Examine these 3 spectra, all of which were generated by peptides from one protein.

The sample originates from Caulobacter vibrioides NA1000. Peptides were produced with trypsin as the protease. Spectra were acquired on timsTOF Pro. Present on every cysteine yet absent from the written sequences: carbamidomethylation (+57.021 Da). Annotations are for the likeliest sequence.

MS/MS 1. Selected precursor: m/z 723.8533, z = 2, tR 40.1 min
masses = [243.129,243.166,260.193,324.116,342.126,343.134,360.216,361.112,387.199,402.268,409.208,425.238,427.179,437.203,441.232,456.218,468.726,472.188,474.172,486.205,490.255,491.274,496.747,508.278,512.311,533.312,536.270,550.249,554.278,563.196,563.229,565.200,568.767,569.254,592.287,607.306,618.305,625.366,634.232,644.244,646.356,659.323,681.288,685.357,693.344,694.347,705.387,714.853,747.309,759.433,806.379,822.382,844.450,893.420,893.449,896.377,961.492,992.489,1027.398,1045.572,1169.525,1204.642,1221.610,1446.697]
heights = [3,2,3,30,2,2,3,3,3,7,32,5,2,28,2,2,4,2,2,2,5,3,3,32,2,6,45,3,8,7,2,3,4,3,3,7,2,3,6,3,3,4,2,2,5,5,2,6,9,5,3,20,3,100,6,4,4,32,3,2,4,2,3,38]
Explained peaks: 260.19: y2, 402.27: y4, 533.31: y5, 693.34: y6, 822.38: y7, 893.42: y8, 992.49: y9, 496.75: y9^2, 659.32: y12^2, 342.13: b3, 554.28: b5, 243.17: y2-NH3, 324.12: b3-H2O, 437.20: b4-H2O, 536.27: b5-H2O, 607.31: b6-H2O, 896.38: b8-H2O, 714.85: precursor-H2O^2, 1446.70: precursor, 425.24: internal PDLV
Candidates, best first:
1. EPDLVAECMAAIK (secure, 99%)

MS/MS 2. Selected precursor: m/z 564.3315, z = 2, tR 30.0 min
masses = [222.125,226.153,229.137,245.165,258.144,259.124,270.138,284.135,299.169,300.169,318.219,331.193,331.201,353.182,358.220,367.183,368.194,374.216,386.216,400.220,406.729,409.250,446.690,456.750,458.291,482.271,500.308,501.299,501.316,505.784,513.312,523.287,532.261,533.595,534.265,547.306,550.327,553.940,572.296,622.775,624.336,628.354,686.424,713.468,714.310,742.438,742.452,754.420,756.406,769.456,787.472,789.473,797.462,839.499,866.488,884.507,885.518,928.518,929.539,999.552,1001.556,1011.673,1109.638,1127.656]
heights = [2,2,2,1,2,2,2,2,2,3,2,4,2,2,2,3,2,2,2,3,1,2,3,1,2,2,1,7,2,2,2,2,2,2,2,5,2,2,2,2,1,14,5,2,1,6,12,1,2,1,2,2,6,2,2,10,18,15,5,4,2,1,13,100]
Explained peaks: 331.20: y3, 501.30: y5, 742.45: y7, 928.52: y8, 999.55: y9, 386.22: b3, 797.46: b7, 884.51: b8, 226.15: y2-H2O, 482.27: b4-NH3, 866.49: b8-H2O, 358.22: a3, 1127.66: precursor, 258.14: internal GLS, 299.17: internal LQG
Candidates, best first:
1. KAWLQGLSPK (secure, 99%)

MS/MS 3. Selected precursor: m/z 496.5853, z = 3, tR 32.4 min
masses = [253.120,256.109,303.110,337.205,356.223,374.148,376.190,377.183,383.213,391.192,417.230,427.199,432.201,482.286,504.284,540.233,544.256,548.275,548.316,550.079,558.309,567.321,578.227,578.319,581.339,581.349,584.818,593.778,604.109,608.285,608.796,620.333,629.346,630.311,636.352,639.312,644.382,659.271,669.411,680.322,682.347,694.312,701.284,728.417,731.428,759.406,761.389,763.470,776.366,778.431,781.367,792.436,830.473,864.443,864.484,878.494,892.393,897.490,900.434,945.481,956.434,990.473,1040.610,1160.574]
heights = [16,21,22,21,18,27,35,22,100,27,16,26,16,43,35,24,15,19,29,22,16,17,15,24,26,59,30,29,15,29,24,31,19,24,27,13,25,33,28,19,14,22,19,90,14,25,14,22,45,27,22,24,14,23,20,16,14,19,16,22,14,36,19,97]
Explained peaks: 383.21: y3, 482.29: y4, 581.35: y5, 728.42: y6, 303.11: b3, 374.15: b4, 544.26: b6
Candidates, best first:
1. CAAAGIDTFVVHAR (secure, 99%)

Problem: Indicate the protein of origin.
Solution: tRNA-dihydrouridine(20/20a) synthase (dusA, A0A0H3C7X0).

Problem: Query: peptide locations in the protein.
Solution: EPDLVAECMAAIK (116-128), CAAAGIDTFVVHAR (159-172), KAWLQGLSPK (173-182).

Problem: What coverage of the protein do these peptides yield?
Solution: 37 of its 341 residues (11%).